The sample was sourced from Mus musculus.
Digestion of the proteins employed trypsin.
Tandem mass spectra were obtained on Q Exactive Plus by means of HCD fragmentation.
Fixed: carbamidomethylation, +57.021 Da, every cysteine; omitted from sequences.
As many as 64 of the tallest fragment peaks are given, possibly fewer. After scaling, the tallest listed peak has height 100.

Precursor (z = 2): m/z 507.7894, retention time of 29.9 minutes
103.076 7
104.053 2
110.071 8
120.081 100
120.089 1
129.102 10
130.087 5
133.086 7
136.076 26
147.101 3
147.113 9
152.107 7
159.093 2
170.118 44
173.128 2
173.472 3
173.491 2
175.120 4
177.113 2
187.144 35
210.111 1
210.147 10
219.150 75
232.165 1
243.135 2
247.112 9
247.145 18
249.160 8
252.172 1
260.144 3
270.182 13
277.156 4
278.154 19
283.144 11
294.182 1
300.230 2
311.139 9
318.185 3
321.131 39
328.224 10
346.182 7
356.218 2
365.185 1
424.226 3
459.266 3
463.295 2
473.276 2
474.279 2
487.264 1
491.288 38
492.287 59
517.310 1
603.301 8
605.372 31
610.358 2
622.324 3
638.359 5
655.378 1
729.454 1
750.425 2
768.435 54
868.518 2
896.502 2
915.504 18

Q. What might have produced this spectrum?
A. VFYLK(+86.04)MK
Confidence: very likely

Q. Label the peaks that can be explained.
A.
| m/z | ion |
|---|---|
| 120.081 | imm(F) |
| 219.150 | a2 |
| 492.287 | y3 |
| 768.435 | y5 |
| 491.288 | internal-YLK(+86.04) |
| 605.372 | y4 |
| 136.076 | imm(Y) |
| 278.154 | y2 |
| 915.504 | y6 |
| 247.145 | b2 |
| 283.144 | internal-FY-CO |
| 328.224 | internal-LK(+86.04) |
| 129.102 | y1-H2O |
| 311.139 | internal-FY |
| 147.113 | y1 |
| 249.160 | internal-YL-CO |
| 346.182 | internal-K(+86.04)M |
| 130.087 | y1-NH3 |
| 638.359 | internal-FYLK(+86.04) |
| 277.156 | internal-YL |
| 459.266 | internal-LK(+86.04)M |
| 260.144 | y2-H2O |
| 318.185 | internal-K(+86.04)M-CO |
| 622.324 | internal-YLK(+86.04)M |
| 424.226 | internal-FYL |
| 474.279 | y3-H2O |
| 104.053 | imm(M) |
| 300.230 | internal-LK(+86.04)-CO |

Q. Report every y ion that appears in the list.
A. y1, y2, y3, y4, y5 and y6.